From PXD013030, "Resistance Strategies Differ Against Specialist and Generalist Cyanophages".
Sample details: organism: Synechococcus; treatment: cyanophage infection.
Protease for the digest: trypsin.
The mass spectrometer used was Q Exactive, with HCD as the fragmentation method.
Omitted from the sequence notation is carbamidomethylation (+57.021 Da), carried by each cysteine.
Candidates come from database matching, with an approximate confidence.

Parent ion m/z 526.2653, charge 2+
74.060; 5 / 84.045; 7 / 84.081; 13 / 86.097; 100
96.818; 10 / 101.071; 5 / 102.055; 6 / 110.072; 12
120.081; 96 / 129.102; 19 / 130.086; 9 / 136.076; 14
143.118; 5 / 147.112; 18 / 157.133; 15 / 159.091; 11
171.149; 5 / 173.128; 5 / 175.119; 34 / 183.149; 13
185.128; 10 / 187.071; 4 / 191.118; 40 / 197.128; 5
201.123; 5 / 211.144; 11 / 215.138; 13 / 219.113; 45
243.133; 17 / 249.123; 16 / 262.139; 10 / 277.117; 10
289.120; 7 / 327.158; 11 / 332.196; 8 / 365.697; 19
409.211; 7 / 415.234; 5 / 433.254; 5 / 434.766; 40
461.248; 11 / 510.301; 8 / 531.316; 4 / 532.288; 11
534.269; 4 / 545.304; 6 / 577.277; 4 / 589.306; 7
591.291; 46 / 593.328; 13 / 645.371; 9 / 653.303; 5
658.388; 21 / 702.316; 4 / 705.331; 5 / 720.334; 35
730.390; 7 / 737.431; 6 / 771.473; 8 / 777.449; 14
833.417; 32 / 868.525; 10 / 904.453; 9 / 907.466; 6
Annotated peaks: 175.119 [y(1)], 534.269 [y(4)], 591.291 [y(5)], 720.334 [y(6)], 833.417 [y(7)], 904.453 [y(8)], 219.113 [b(2)], 332.196 [b(3)], 191.118 [a(2)], 157.133 [AL-CO internal], 185.128 [AL internal], 187.071 [EG internal], 215.138 [LE-CO internal], 243.133 [LE internal], 84.045 [imm(E-H2O)], 86.097 [imm(L/I)], 102.055 [imm(E)], 120.081 [imm(F)]
Sequence: FALEGMLDR
Assignment confidence: 99%
Elemental formula: C46H74N12O14S; Mass error: -0.7 ppm; Share of listed intensity explained: 54%; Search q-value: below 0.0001; Observed mass: 1050.516 Da